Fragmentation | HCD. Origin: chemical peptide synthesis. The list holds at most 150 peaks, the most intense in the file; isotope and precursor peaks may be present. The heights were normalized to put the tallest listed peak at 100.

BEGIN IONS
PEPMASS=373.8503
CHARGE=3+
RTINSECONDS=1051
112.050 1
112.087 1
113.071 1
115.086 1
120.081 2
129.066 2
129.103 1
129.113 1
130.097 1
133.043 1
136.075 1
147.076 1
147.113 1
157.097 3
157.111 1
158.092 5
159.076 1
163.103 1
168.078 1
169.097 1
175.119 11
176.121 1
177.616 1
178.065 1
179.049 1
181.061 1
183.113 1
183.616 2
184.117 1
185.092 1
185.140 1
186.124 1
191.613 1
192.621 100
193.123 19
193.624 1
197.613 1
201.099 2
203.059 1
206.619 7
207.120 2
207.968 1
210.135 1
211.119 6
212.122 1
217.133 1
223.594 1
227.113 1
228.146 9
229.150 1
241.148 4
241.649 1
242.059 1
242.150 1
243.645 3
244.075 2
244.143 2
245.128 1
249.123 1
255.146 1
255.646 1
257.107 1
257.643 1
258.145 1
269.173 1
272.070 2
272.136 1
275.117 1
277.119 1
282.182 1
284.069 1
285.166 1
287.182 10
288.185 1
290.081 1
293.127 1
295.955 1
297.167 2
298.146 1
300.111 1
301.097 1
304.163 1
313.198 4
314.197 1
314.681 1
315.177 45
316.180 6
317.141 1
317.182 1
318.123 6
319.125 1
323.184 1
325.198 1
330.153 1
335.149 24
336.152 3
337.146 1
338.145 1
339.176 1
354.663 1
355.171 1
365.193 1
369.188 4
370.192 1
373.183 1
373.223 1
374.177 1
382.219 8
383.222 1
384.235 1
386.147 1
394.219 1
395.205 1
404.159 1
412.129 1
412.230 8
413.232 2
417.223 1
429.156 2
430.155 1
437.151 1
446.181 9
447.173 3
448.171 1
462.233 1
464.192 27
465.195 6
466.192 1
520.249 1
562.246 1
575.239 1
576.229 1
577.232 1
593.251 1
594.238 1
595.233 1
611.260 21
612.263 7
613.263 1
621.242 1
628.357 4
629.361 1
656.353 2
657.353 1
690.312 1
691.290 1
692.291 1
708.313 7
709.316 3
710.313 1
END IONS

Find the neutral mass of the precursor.
First m/z − 1.00728, then × 3: 1118.529 Da.

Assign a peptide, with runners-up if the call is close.
ARSPPFEC(cam)R
Probability correct: 99%

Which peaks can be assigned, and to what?
175.119 = y(1), 335.149 = y(2), 168.078 = y(2)^2, 464.192 = y(3), 611.260 = y(4), 708.313 = y(5), 354.663 = y(5)^2, 228.146 = b(2), 315.177 = b(3), 158.092 = b(3)^2, 412.230 = b(4), 206.619 = b(4)^2, 255.146 = b(5)^2, 656.353 = b(6), 317.141 = y(2)-H2O, 318.123 = y(2)-NH3, 446.181 = y(3)-H2O, 223.594 = y(3)-H2O^2, 593.251 = y(4)-H2O, 594.238 = y(4)-NH3, 691.290 = y(5)-NH3, 210.135 = b(2)-H2O, 211.119 = b(2)-NH3, 297.167 = b(3)-H2O, 394.219 = b(4)-H2O, 395.205 = b(4)-NH3, 197.613 = b(4)-H2O^2, 287.182 = a(3), 384.235 = a(4), 628.357 = a(6), 157.097 = internal SP-CO, 185.092 = internal SP, 217.133 = internal PF-CO, 244.143 = internal RS, 245.128 = internal PF, 249.123 = internal FE-CO, 272.070 = internal EC(cam)-H2O, 277.119 = internal FE, 290.081 = internal EC(cam), 437.151 = internal FEC(cam), 112.087 = R-NH3 immonium, 120.081 = F immonium, 129.113 = R immonium, 133.043 = C(cam) immonium, 176.121 = y(1) M+1, 207.120 = b(4)^2 M+1, 212.122 = b(2)-NH3 M+1, 229.150 = b(2) M+1, 255.646 = b(5)^2 M+1, 288.185 = a(3) M+1, 316.180 = b(3) M+1, 317.182 = b(3) M+2, 319.125 = y(2)-NH3 M+1, 336.152 = y(2) M+1, 413.232 = b(4) M+1, 465.195 = y(3) M+1, 612.263 = y(4) M+1, 613.263 = y(4) M+2, 629.361 = a(6) M+1, 657.353 = b(6) M+1, 692.291 = y(5)-NH3 M+1, 709.316 = y(5) M+1, 710.313 = y(5) M+2

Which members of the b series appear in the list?
b2, b3, b4, b5 and b6.